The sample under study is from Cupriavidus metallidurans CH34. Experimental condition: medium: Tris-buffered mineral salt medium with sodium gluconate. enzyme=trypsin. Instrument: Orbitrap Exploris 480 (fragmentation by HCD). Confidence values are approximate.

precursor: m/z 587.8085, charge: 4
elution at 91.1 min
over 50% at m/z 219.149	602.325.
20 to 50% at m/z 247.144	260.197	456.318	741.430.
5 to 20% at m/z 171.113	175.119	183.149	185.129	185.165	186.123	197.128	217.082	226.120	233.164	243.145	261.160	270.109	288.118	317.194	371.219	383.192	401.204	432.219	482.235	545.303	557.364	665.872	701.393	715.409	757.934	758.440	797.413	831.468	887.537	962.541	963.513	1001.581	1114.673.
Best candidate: TAGKDAAN[+0.9840]DKPTYVSLLGLDAAR
Match probability: 0.65
Other contenders: none in contention
Observed mass: 2347.205 Da
Ions assigned:
- 602.325: y6
- 715.409: y7
- 317.194: y3
- 175.119: y1
- 432.219: y4
- 545.303: y5